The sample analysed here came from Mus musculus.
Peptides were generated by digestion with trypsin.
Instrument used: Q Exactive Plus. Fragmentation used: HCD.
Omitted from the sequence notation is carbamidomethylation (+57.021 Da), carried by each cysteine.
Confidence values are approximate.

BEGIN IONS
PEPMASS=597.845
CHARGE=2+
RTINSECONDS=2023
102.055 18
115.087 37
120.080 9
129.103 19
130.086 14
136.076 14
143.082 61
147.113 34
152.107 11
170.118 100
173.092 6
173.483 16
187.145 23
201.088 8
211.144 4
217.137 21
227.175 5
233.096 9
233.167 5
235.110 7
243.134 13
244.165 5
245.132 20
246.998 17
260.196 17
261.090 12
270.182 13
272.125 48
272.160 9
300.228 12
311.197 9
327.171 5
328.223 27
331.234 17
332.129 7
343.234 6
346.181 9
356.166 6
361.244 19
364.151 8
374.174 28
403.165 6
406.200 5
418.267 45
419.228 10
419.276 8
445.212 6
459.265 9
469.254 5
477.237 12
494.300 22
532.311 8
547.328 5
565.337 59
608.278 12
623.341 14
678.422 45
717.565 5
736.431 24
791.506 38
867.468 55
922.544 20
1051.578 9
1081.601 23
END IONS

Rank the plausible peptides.
1. IK[+86.0368]MLEYALK [90%]

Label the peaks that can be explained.
imm. E 102.06
y1-H2O 129.10
y1-NH3 130.09
imm. Y 136.08
y1 147.11
y2 260.20
a2 300.23
b2-NH3 311.20
b2 328.22
y3 331.23
MLE-H2O internal 356.17
EYA internal 364.15
MLE internal 374.17
LEY internal 406.20
b3 459.27
LEYA internal 477.24
y4 494.30
y5 623.34
y6 736.43
y7 867.47
y8 1081.60

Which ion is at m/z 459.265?
m/z 459.265 = b3; the first 3 residues (IKM), charge 1+.

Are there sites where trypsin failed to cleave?
Count: 0.